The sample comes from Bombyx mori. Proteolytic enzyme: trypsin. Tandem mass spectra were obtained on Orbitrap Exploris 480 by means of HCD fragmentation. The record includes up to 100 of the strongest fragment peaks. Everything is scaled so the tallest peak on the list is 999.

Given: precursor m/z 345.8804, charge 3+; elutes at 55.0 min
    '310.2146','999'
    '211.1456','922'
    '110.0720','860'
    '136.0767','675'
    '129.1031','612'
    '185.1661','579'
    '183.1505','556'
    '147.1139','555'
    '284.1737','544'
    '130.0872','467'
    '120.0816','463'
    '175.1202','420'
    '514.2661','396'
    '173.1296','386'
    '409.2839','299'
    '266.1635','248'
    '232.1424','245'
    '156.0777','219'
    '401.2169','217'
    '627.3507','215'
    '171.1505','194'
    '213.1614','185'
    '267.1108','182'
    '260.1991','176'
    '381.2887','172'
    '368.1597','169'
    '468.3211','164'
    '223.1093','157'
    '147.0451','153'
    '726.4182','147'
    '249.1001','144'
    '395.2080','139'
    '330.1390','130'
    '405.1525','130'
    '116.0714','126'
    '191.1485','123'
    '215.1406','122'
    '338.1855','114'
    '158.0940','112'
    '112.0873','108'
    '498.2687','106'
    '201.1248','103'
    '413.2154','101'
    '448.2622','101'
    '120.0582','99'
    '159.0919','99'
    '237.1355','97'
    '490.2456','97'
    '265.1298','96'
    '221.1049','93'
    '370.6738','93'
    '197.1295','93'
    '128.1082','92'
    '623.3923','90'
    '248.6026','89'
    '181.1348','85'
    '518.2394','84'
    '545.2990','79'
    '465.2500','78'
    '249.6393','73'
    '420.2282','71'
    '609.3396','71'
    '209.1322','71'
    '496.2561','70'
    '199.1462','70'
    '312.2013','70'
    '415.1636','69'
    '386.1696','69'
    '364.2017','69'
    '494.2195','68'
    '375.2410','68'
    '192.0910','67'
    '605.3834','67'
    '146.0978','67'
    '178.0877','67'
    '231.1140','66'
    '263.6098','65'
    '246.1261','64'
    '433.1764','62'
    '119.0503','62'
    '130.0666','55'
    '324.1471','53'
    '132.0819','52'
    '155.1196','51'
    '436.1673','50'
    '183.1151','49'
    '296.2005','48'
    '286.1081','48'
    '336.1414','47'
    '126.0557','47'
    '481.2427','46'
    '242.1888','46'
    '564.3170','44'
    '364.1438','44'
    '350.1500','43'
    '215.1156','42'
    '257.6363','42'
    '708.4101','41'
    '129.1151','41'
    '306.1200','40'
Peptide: PLVVLTEHK
Est. probability: 99%
Modifications: none
Molecular formula: C48H82N12O13
Monoisotopic mass: 1034.6124 Da
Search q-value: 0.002
Observed mass: 1034.619 Da
Order taken from the database: P1-L2
Fragment matches: 110.0720 (H immonium); 129.1031 (y1-H2O); 130.0872 (y1-NH3); 147.1139 (y1); 183.1505 (a2); 211.1456 (b2); 257.6363 (y4++); 266.1635 (y2-H2O); 284.1737 (y2); 310.2146 (b3); 350.1500 (int TEH-H2O); 368.1597 (int TEH); 381.2887 (a4); 395.2080 (y3-H2O); 409.2839 (b4); 413.2154 (y3); 481.2427 (int LTEH); 496.2561 (y4-H2O); 514.2661 (y4); 609.3396 (y5-H2O); 627.3507 (y5); 708.4101 (y6-H2O); 726.4182 (y6)